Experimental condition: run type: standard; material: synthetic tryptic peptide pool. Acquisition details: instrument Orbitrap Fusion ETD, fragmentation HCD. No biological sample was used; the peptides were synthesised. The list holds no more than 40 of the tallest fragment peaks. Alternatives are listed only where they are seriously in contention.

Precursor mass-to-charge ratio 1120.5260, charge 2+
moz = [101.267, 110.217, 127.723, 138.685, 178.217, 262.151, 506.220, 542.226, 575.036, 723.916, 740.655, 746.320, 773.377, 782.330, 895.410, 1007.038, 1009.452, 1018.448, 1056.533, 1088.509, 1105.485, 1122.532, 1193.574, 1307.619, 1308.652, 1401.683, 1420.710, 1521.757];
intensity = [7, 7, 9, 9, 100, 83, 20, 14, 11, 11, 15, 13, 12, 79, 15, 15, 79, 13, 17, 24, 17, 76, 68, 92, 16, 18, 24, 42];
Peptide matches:
#1 ITDTC(cam)QTLNALNIFEEDSR [high, 99%]
Molecular formula: C93H150N26O36S
Mass error: -2.3 ppm
Share of listed intensity explained: 64%
Bonds covered: 10 of 18
Peak identities: 262.151 is y(2) | 506.220 is y(4) | 782.330 is y(6) | 895.410 is y(7) | 1009.452 is y(8) | 1122.532 is y(9) | 1193.574 is y(10) | 1307.619 is y(11) | 1420.710 is y(12) | 1521.757 is y(13)